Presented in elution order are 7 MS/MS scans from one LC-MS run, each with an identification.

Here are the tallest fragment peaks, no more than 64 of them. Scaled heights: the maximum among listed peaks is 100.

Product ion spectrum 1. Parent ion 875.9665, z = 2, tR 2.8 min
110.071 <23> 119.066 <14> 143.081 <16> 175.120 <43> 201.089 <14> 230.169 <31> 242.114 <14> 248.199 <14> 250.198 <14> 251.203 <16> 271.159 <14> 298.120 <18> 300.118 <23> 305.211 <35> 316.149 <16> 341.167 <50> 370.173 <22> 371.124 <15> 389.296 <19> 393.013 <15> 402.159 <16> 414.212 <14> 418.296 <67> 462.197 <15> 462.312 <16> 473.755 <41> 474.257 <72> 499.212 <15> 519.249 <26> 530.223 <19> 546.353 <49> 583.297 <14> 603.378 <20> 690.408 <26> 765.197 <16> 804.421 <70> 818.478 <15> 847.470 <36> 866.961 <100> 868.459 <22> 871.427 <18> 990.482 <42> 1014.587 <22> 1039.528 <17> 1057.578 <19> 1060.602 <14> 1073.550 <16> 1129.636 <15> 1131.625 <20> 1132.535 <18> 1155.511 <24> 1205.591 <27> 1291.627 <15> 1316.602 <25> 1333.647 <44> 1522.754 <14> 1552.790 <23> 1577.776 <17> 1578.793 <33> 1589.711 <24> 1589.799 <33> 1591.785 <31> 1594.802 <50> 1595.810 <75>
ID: [+304.2071]-IQGSAGEIATSQER, very high
Fragment ions: y1 175.120 | y4 519.249 | y7 804.421 | y9 990.482 | y12 1205.591 | y13 1333.647 | b1 418.296 | b2 546.353 | b3 603.378 | b4 690.408 | b6 818.478 | b8 1060.602 | b9 1131.625 | y3-18 414.212 | y13-17 1316.602 | parent-18(2+) 866.961

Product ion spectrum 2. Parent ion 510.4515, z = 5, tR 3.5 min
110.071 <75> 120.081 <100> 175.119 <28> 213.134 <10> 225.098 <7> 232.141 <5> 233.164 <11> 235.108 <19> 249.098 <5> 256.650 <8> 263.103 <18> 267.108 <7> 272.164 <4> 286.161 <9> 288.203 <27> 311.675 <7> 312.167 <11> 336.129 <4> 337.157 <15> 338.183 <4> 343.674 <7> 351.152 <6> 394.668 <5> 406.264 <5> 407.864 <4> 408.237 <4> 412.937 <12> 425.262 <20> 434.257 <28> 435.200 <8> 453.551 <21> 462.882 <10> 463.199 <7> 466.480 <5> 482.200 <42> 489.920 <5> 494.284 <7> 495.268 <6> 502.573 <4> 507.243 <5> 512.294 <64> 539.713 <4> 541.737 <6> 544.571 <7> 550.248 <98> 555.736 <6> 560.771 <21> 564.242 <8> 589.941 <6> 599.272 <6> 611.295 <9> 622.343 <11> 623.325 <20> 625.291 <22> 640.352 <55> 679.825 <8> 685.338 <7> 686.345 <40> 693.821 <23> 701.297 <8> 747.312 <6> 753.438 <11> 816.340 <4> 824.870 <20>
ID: [+304.2071]-EHDYRDEHFDFIQSHIR, very high
Fragment ions: y1 175.119 | y2 288.203 | y3 425.262 | y3(2+) 213.134 | y4 512.294 | y4(2+) 256.650 | y5 640.352 | y6 753.438 | b1 434.257 | b2(2+) 286.161 | b3 686.345 | b3(2+) 343.674 | b6(2+) 560.771 | b7(2+) 625.291 | b8(2+) 693.821 | b8(3+) 462.882 | b10(2+) 824.870 | b10(3+) 550.248 | b11(3+) 599.272 | y3-17 408.237 | y4-18 494.284 | y4-17 495.268 | y5-18 622.343 | y5-17 623.325 | y5-18(2+) 311.675 | y5-17(2+) 312.167 | a1 406.264 | internal SH 225.098 | internal FD-28 235.108 | internal EH-18 249.098 | internal FD 263.103 | internal EH 267.108 | internal SHI 338.183 | internal DYR 435.200 | internal YRDE 564.242 | immonium H 110.071 | immonium F 120.081

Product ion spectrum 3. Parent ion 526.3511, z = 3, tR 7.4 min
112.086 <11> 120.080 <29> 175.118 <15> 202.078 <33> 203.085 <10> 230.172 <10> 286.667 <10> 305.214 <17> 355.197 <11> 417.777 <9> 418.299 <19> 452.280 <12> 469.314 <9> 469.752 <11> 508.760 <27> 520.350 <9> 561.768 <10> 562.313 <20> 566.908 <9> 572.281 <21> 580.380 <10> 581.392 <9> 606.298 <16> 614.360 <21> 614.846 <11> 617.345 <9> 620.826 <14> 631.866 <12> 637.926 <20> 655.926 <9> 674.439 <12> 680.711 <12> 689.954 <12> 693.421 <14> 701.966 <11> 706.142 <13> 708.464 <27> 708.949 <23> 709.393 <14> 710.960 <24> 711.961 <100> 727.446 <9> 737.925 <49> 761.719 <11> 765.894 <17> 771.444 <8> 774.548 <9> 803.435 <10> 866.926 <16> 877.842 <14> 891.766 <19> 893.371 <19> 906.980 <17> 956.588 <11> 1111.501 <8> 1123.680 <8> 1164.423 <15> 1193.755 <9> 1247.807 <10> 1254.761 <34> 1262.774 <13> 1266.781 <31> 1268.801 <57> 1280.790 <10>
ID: [+304.2071]-LK[+304.2071]LPTLGAR, high
Fragment ions: y1 175.118 | y6 614.360 | y7 727.446 | y8(2+) 580.380 | b1 418.299 | b5(2+) 581.392 | b6(2+) 637.926 | b8(2+) 701.966 | parent-18(3+) 520.350 | immonium R-17 112.086 | whole tag 305.214

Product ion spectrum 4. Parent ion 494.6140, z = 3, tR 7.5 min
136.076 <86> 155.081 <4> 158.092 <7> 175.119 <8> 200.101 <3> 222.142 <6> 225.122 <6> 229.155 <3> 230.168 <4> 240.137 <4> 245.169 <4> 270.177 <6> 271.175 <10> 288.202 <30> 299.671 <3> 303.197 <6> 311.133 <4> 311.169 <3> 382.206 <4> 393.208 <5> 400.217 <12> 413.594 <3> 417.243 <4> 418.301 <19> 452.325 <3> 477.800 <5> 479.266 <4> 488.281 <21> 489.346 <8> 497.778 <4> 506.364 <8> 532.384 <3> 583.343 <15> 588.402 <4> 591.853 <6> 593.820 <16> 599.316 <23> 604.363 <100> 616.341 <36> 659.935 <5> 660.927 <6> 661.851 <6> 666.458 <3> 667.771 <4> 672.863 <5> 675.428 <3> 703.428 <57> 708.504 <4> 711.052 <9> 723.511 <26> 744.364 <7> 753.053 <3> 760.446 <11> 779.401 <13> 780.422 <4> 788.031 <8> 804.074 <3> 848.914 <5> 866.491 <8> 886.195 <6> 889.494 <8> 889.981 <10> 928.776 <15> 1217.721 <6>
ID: [+304.2071]-LADVYQAELR, very high
Fragment ions: y1 175.119 | y2 288.202 | y3 417.243 | y4 488.281 | y5 616.341 | y6 779.401 | b1 418.301 | b3 604.363 | b4 703.428 | b5 866.491 | y1-17 158.092 | y2-17 271.175 | y3-17 400.217 | y5-17 599.316 | y5-18(2+) 299.671 | internal QA 200.101 | immonium Y 136.076

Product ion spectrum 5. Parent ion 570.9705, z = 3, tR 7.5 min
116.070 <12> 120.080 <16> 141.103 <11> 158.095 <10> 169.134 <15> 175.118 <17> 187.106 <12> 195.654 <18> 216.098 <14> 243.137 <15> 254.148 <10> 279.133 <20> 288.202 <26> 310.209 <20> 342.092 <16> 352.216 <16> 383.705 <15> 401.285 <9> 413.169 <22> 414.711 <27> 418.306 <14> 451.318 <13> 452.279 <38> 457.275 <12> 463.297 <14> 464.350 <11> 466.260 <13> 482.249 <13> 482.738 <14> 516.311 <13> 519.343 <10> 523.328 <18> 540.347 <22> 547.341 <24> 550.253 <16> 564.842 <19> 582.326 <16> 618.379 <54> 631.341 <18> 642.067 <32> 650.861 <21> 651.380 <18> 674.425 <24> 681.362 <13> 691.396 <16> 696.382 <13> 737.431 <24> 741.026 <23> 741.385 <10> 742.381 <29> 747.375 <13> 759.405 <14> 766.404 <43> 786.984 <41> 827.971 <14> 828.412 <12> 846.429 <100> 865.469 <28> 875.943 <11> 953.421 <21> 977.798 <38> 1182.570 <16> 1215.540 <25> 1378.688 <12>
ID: [+304.2071]-FAQDVSQDDLIR, very high
Fragment ions: y1 175.118 | y2 288.202 | y3 401.285 | y4 516.311 | y5 631.341 | y6 759.405 | y7 846.429 | b1 452.279 | b3 651.380 | b4 766.404 | b5 865.469 | y1-17 158.095 | y6-18 741.385 | y6-17 742.381 | y7-18 828.412 | y7-18(2+) 414.711 | immonium F 120.080

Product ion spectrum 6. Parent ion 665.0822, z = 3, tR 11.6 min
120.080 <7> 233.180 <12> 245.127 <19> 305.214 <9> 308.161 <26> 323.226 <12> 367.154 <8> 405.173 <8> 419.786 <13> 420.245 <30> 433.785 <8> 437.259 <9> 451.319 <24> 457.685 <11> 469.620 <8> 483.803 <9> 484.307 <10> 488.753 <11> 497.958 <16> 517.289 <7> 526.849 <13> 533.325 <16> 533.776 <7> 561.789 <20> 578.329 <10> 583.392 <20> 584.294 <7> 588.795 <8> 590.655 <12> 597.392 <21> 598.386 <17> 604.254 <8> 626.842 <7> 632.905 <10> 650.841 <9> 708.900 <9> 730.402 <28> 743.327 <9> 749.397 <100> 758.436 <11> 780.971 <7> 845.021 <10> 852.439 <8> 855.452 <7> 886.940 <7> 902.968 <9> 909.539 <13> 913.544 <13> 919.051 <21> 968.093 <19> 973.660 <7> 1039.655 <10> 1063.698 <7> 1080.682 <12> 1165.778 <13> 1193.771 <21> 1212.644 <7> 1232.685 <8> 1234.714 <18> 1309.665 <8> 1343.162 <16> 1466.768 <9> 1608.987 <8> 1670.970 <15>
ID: [+304.2071]-K[+304.2071]ETLLAMFK[+304.2071], very high
Fragment ions: y1 451.319 | y2 598.386 | y5 913.544 | b2(2+) 433.785 | b3(2+) 484.307 | b4 1080.682 | b5 1193.771 | b5(2+) 597.392 | b6(2+) 632.905 | a5 1165.778 | immonium F 120.080 | whole tag 305.214

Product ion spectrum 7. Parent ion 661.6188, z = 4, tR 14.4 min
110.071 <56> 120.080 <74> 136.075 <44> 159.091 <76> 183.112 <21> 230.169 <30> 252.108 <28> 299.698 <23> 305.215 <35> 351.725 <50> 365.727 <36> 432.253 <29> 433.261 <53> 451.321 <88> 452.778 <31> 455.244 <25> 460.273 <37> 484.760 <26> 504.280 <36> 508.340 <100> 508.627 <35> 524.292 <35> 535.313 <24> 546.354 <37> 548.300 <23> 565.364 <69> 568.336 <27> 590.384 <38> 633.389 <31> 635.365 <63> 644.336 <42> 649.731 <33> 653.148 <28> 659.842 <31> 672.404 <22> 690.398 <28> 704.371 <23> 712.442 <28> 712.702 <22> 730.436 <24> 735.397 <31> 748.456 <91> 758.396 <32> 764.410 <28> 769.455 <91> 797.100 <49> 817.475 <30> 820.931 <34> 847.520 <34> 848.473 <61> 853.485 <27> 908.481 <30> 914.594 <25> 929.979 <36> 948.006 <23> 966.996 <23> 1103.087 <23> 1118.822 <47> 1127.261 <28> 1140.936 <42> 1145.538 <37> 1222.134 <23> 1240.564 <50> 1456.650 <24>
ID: [+304.2071]-LTAASVGVQGSGWGWLGFNK[+304.2071], high
Fragment ions: y1 451.321 | y2 565.364 | y4 769.455 | y12(2+) 820.931 | b3 590.384 | b5 748.456 | b6 847.520 | y5-17(2+) 433.261 | immonium F 120.080 | immonium W 159.091 | whole tag 305.215

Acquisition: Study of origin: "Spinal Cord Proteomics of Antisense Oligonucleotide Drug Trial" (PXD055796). Species of origin: Homo sapiens. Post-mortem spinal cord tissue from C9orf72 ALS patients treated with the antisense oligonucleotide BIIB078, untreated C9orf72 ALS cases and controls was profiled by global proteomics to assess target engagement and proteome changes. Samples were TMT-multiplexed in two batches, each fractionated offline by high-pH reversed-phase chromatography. Sample conditions: run type: fraction series; material: spinal cord tissue; extract: high-pH reversed-phase peptide fraction; fraction: 55. The digesting enzyme was trypsin. Peptides were fragmented with HCD and the spectra were recorded on Orbitrap Astral.